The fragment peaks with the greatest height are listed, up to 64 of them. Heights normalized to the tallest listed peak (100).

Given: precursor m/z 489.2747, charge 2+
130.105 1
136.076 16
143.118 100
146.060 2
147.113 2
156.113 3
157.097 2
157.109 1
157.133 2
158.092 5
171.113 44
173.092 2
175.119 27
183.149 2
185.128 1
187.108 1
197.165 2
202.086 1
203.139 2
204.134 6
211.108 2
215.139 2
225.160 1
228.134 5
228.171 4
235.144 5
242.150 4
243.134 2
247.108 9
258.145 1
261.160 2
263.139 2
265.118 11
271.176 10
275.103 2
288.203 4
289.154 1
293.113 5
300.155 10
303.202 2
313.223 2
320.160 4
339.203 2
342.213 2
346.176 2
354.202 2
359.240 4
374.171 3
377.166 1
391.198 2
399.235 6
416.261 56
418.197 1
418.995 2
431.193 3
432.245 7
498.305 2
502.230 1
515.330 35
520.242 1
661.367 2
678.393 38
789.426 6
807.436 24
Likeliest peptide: GIEYNIIR
Certainty: 99%
Mods: none | Mass error: +0.7 ppm | Precursor neutral mass: 976.535 Da
Matched peaks: 136.076 -> imm(Y), 143.118 -> a2, 157.109 -> y1-18, 158.092 -> y1-17, 171.113 -> b2, 175.119 -> y1, 215.139 -> int IE-28, 228.134 -> int NI, 243.134 -> int IE, 265.118 -> int EY-28, 271.176 -> y2-17, 275.103 -> int EY-18, 288.203 -> y2, 293.113 -> int EY, 300.155 -> b3, 391.198 -> int YNI, 498.305 -> y4-17, 515.330 -> y4, 520.242 -> int IEYN, 661.367 -> y5-17, 678.393 -> y5, 789.426 -> y6-18, 807.436 -> y6

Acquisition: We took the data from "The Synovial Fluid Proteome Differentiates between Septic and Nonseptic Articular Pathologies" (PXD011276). The sample comes from Equus caballus. Experimental condition: material: synovial fluid; health: osteoarthritis; extract: ProteoMiner low-abundance protein enrichment, on-bead tryptic digest. Cleaved with trypsin. For these measurements the instrument was Q Exactive.